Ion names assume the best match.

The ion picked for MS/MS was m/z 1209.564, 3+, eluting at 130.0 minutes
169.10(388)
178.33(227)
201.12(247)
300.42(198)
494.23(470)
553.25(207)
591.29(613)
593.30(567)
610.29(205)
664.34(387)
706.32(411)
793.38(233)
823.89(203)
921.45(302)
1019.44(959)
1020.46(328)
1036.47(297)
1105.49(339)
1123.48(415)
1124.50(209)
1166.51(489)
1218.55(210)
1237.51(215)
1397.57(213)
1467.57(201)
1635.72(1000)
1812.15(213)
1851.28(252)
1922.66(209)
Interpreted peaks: y4 = 591.29; y5 +D = 706.32; y8 +PTD = 1019.44; y9 +F = 1166.51; y14 = 1635.72; b5 = 494.23; b6 +V = 593.30; b7 +A = 664.34; b8 +E = 793.38; b9 +Q = 921.45; b10 +D = 1036.47; b11-H2O = 1105.49; b11-H2O++ = 553.25; b12-NH3++ = 610.29; internal PA = 169.10; internal SI = 201.12
Call: DAGLHVAEQDSIADLDIDIPAATEFPTDDWETR - fairly high, 90%
Chemical formula: C157H236N40O59
Monoisotopic mass: 3625.6696 Da
Matched intensity: 70%
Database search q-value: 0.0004
Observed mass: 3625.670 Da
Residues whose order the peaks leave open: D1-H5, S11-I19, P20-E24, P26-D28, W30-R33

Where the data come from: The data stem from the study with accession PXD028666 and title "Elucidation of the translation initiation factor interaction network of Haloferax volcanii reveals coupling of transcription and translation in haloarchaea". The sample was prepared from Haloferax volcanii. Sample conditions: material: cytoplasmic extract, nickel affinity eluate; extract: His6-tag co-affinity isolation, tryptic digest. Cleavage enzyme: trypsin. The peptide ions were fragmented by HCD; the mass spectrometer was LTQ Orbitrap Velos.